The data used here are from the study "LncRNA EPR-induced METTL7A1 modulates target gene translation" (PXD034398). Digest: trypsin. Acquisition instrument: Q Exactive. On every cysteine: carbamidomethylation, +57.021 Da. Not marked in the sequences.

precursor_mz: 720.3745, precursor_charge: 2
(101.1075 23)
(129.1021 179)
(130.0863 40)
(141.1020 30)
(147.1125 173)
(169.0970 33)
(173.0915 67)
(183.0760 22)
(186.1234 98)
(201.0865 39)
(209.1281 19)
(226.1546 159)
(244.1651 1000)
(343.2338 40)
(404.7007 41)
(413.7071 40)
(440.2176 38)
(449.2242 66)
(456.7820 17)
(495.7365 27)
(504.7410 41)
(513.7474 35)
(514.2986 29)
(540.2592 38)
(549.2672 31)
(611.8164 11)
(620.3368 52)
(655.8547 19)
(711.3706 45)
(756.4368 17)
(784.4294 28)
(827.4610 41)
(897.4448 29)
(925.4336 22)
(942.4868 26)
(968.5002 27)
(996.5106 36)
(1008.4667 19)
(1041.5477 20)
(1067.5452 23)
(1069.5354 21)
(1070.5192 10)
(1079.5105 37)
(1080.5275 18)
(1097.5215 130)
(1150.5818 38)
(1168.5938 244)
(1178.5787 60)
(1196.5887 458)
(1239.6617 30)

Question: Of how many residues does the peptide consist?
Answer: A total of 13 residues.

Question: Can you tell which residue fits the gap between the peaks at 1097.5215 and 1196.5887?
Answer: Peak-to-peak difference 99.0672; matches valine (V), residue mass 99.0684.

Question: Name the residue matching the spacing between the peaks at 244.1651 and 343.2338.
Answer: The gap equals 99.0687 and corresponds to valine (V), which has a residue mass of 99.0684.

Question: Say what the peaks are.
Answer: 147.1125: y1; 244.1651: y2; 343.2338: y3; 456.7820: y8^2; 514.2986: y9^2; 1239.6617: y11; 620.3368: y11^2; 655.8547: y12^2; 201.0865: b2; 925.4336: b8; 513.7474: b9^2; 1097.5215: b10; 549.2672: b10^2; 1196.5887: b11; 129.1021: y1-H2O; 130.0863: y1-NH3; 226.1546: y2-H2O; 183.0760: b2-H2O; 1008.4667: b9-H2O; 504.7410: b9-H2O^2; 1079.5105: b10-H2O; 540.2592: b10-H2O^2; 1178.5787: b11-H2O; 173.0915: a2; 897.4448: a8; 1168.5938: a11; 711.3706: prec-H2O^2; 141.1020: int AP-CO; 169.0970: int AP; 101.1075: Imm-K

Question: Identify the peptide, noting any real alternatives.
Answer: EAPDDRLQTAVPK
Match probability: 99%

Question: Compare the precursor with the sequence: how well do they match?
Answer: The calculated value is m/z 720.3781, and the resulting error is -5.0 ppm.

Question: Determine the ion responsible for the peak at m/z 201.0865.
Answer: The ion b2 gives the peak at m/z 201.0865; it corresponds to the first 2 residues (EA), charge 1+.

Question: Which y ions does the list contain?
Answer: y1, y2, y3, y8, y9, y11 and y12.

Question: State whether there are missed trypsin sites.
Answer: 1, namely after R6.